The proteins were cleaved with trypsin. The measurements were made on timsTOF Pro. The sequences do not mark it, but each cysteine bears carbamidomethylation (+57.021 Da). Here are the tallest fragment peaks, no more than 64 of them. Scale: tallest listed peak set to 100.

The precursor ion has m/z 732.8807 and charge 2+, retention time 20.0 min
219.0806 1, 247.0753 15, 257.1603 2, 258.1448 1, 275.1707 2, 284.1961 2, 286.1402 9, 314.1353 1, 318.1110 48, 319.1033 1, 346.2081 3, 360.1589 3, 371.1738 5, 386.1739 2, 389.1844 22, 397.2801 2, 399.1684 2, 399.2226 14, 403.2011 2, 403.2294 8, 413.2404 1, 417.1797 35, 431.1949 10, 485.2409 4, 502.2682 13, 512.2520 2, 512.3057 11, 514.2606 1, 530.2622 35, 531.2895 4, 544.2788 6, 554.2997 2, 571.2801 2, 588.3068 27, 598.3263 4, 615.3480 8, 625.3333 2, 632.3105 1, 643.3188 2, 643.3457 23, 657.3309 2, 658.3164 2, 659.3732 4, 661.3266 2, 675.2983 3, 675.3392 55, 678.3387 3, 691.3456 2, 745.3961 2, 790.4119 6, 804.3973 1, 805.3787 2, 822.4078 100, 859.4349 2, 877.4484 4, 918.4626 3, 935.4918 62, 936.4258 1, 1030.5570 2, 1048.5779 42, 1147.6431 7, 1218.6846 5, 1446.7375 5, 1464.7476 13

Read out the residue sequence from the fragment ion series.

A precursor at m/z 732.8807 with charge 2+ means a neutral mass of 1463.747 Da.

y series from the C-terminal end, starting value H2O + H+ (19.018):
y2 275.1707: +256.1529 = perhaps K + Q (order unknown)
y3 346.2081: +71.0374 = A
y4 403.2294: +57.0213 = G
y5 531.2895: +128.0601 = Q
y6 588.3068: +57.0173 = G
y7 675.3392: +87.0324 = S
y8 822.4078: +147.0686 = F
y9 935.4918: +113.0840 = L/I
y10 1048.5779: +113.0861 = L/I
y11 1147.6431: +99.0652 = V
y12 1218.6846: +71.0415 = A
Gap from the last y ion to MH+: 246.07 = perhaps D + M (order unknown)

The b ladder begins at 1.007 (a proton) and is read from the N-terminus:
b2 247.0753: +246.0680 = perhaps D + M (order unknown)
b3 318.1110: +71.0357 = A
b4 417.1797: +99.0687 = V
b5 530.2622: +113.0825 = L/I
b6 643.3457: +113.0835 = L/I
b7 790.4119: +147.0662 = F
b8 877.4484: +87.0365 = S

Together the steps give [246.0680 Da]AVLLFSGQGA[256.1529 Da], with each open stretch written as its mass. I and L are not distinguished.

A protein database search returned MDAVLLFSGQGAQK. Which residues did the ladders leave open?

MD weighs 246.067, for the gap of 246.0680.
QK weighs 256.154, for the gap of 256.1529.
Calculated mass 1463.744 Da; observed 1463.747 Da.

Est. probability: 0.99
What each peak is:
y2	275.17
y3	346.21
y4	403.23
y5	531.29
y6	588.31
y7	675.34
y8	822.41
y9	935.49
y10	1048.58
y11	1147.64
y12	1218.68
b2	247.08
b3	318.11
b4	417.18
b5	530.26
b6	643.35
b7	790.41
b8	877.45
y2-H2O	257.16
y2-NH3	258.14
y5-NH3	514.26
y6-NH3	571.28
y7-H2O	657.33
y7-NH3	658.32
y8-H2O	804.40
y8-NH3	805.38
y9-NH3	918.46
y10-H2O	1030.56
b4-H2O	399.17
b5-H2O	512.25
b6-H2O	625.33
b8-H2O	859.43
a2	219.08
a4	389.18
a5	502.27
a6	615.35
parent	1464.75
int. AVL	284.20
int. DAV	286.14
int. AVLL	397.28
int. DAVL	399.22